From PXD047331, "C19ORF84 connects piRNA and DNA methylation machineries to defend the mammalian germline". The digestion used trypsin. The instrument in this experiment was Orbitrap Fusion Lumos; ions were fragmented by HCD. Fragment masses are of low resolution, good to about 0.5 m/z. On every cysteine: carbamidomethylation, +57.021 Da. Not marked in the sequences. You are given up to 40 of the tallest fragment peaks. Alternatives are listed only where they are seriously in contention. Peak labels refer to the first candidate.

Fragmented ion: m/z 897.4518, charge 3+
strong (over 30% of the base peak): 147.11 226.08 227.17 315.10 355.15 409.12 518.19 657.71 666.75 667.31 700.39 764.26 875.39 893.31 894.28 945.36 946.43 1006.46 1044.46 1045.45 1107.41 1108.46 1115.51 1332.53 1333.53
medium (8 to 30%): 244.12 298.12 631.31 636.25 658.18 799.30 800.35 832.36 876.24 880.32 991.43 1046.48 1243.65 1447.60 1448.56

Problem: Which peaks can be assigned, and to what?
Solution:
| m/z | ion |
|---|---|
| 147.11 | y1 +K |
| 409.12 | y3 +M[Oxidation]D |
| 636.25 | y5 +NI |
| 764.26 | y6 +Q |
| 893.31 | y7 +E |
| 1006.46 | y8 +L |
| 1107.41 | y9 +T |
| 1332.53 | y11 +PQ |
| 666.75 | y11(2+) |
| 1447.60 | y12 +D |
| 355.15 | b3 +LLQ |
| 518.19 | b4 +Y |
| 631.31 | b5 +L |
| 945.36 | b8 +DQA |
| 1044.46 | b9 +V |
| 1115.51 | b10 +A |
| 1243.65 | b11 +Q |
| 244.12 | y2-H2O |
| 658.18 | y11-NH3(2+) or y11-H2O(2+) |
| 894.28 | y7 13C |
| 946.43 | b8 13C |
| 1045.45 | b9 13C |
| 1108.46 | y9 13C |
| 1333.53 | y11 13C |
| 1448.56 | y12 13C |

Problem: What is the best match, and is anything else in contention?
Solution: LLQYLDQAVAQDPQTLEQNIM[Oxidation]DK, 99%

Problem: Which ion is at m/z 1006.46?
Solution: m/z 1006.46 = y8; the last 8 residues (LEQNIMDK), charge 1+.

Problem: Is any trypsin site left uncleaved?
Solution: No.